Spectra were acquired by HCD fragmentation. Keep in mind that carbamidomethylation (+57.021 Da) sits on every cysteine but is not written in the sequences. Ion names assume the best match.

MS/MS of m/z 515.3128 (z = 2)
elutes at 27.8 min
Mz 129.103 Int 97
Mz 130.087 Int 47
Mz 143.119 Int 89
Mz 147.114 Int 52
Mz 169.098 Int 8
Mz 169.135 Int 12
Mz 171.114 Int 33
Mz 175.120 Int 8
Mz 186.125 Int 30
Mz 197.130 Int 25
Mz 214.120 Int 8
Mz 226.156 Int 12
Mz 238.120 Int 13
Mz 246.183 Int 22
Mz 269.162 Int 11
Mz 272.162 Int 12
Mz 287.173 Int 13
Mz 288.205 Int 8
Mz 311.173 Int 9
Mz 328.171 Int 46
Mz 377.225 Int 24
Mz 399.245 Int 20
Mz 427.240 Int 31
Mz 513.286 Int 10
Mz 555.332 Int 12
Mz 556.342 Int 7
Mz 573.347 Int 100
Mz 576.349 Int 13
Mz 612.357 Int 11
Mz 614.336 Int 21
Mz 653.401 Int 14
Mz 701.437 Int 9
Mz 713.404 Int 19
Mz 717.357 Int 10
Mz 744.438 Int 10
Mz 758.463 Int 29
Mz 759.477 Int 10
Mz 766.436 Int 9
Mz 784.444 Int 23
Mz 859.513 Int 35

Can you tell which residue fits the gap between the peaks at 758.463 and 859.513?
The match is threonine (T): gap 101.050, residue mass 101.048.

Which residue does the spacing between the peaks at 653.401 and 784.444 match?
Here the gap is 131.043, a match for methionine (M) with its residue mass of 131.040.

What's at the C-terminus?
Residue: lysine (K).

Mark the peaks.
{"129.103": "y1-H2O", "130.087": "y1-NH3", "143.119": "a2", "147.114": "y1", "169.135": "int. PV-CO", "171.114": "b2", "186.125": "int. GK", "197.130": "int. PV", "226.156": "int. KP", "246.183": "y2", "269.162": "int. TGK-H2O", "272.162": "b3", "287.173": "int. TGK", "311.173": "b4-H2O", "328.171": "int. PVM", "377.225": "y3", "427.240": "int. PVMV", "573.347": "y5", "653.401": "b7", "701.437": "y6", "758.463": "y7", "766.436": "b8-H2O", "784.444": "b8", "859.513": "y8"}

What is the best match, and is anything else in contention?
{"GLTGKPVMVK": "99%"}

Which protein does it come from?
Small nuclear ribonucleoprotein F (SNRPF, P62306), residues 13 to 22.

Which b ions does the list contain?
b2, b3, b7 and b8.

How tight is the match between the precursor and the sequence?
Since the calculated m/z is 515.3099, the error works out to +5.6 ppm.